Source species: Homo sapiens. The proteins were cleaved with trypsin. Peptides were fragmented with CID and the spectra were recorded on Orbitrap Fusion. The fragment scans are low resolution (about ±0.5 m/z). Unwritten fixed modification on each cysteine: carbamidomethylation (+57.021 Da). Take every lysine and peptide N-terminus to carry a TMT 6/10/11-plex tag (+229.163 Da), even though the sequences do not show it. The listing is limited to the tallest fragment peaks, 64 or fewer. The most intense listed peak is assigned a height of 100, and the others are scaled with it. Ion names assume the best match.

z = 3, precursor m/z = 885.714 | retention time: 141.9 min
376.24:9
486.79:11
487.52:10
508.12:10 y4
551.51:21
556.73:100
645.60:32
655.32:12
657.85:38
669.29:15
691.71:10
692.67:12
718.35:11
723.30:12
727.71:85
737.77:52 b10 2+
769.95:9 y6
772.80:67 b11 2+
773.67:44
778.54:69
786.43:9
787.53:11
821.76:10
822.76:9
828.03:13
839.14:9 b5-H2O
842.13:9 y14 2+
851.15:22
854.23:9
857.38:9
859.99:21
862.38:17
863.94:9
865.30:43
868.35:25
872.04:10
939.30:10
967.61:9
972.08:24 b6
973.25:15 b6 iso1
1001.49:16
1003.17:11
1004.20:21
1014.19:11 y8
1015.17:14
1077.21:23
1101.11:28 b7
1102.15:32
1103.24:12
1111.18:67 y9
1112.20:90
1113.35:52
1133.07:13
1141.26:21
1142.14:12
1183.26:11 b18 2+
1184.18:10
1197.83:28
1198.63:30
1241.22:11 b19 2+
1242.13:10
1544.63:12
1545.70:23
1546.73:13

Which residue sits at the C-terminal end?
R = arginine.

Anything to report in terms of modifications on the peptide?
The answer is no.

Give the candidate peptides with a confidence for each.
YHDPDDEPDCAPPFDFAFDR, 99%

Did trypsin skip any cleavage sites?
It has none.